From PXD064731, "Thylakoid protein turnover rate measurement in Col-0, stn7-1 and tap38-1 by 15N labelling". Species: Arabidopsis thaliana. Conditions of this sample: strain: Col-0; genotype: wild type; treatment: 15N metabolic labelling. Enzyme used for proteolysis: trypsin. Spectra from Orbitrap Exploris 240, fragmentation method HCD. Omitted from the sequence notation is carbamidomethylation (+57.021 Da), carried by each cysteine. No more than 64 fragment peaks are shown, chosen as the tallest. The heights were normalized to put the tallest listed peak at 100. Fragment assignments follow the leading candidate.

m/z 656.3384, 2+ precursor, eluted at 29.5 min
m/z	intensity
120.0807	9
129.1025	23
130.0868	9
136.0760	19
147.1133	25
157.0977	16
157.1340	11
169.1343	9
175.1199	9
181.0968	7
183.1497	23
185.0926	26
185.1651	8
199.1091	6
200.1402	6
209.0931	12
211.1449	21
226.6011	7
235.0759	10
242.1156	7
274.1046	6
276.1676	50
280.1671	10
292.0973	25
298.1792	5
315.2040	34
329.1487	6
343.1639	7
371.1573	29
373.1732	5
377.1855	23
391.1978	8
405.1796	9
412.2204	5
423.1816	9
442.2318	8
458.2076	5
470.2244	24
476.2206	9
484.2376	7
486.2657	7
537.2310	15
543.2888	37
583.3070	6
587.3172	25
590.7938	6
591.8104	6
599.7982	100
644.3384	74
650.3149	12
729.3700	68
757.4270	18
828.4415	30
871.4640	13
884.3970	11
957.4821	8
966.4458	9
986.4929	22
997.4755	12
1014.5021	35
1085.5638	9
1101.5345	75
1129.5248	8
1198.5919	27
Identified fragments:
147.1133 → y1
315.2040 → y3
486.2657 → y5
543.2888 → y6
729.3700 → y7
828.4415 → y8
957.4821 → y9
1014.5021 → y10
1101.5345 → y11
1198.5919 → y12
599.7982 → y12(2+)
211.1449 → b2
298.1792 → b3
484.2376 → b5
583.3070 → b6
997.4755 → b10
129.1025 → y1-H2O
130.0868 → y1-NH3
200.1402 → y2-H2O
412.2204 → y4-NH3
590.7938 → y12-H2O(2+)
280.1671 → b3-H2O
183.1497 → a2
157.0977 → internal-PS-CO
185.0926 → internal-PS
242.1156 → internal-PSG
274.1046 → internal-SGE
371.1573 → internal-PSGE
373.1732 → internal-SGEV
470.2244 → internal-PSGEV
Candidates, best first:
1. IPSGEVWGGNPAK (0.99)
Mods: none; Calculated mass: 1310.6619 Da; Mass error: +0.3 ppm; Matched intensity: 59%; Neutral mass: 1310.662 Da; Order not fixed by the main ion series: G9-N10, P11-A12